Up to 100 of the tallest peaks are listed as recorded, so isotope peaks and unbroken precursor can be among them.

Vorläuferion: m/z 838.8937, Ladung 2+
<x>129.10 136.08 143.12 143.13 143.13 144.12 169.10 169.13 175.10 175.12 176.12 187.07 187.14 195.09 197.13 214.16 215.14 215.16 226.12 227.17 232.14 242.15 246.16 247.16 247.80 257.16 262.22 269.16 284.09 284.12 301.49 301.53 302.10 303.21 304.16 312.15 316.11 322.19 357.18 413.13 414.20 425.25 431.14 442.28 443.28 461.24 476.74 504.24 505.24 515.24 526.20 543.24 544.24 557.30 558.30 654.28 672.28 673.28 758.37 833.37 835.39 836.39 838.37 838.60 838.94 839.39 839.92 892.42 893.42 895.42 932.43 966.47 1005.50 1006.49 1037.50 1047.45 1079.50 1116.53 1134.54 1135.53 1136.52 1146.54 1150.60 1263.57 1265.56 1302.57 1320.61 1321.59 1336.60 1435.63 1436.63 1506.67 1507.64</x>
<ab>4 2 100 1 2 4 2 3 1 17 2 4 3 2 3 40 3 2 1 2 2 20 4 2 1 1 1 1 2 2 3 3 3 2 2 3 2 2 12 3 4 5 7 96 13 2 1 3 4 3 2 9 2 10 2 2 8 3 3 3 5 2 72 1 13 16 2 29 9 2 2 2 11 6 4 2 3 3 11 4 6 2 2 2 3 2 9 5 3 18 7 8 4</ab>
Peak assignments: 175.12: y1 +R, 442.28: y4 +PAV, 557.30: y5 +D, 835.39: y7 +YD, 892.42: y8 +G, 1005.50: y9 +L, 1134.54: y10 +E, 1263.57: y11 +E, 1320.61: y12 +G, 1435.63: y13 +D, 1506.67: y14 +A, 242.15: b2 +[+57.0215]-IA, 357.18: b3 +D, 414.20: b4 +G, 543.24: b5 +E, 672.28: b6 +E, 257.16: y2-NH3, 425.25: y4-NH3, 1116.53: y10-H2O, 654.28: b6-H2O, 143.12: a1, 214.16: a2, 169.10: int(PA), 187.07: int(AD), 284.09: int(DGE-H2O), 284.12: int(DPA), 302.10: int(DGE), 316.11: int(GEE), 431.14: int(DGEE), 136.08: immonium Y, 144.12: a1 13C, 176.12: y1 13C, 215.16: a2 13C, 443.28: y4 13C, 558.30: y5 13C, 673.28: b6 13C, 836.39: y7 13C, 893.42: y8 13C, 1135.53: y10 13C, 1436.63: y13 13C
Assignment: [+57.0215]-IADGEELGYDDPAVR [strong, 85%]; else other [very weak, 15%]
Modifications: carbamidomethylation on the N-terminus
Elemental formula: C71H109N19O28
Calculated mass: 1675.7689 Da
Precursor mass error: +2.3 ppm
Bonds covered: 11 of 14
Protein match: biotin carboxylase (OGH68_23045, A0ABY6IAS3)
Position in protein: 314-328
Organism: Streptomyces peucetius

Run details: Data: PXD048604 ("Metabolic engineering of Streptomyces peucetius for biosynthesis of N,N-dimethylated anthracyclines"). Sampled organism(s): Streptomyces peucetius subsp. caesius. Proteolysis: trypsin. The spectra come from Q Exactive HF, and fragmentation was by HCD.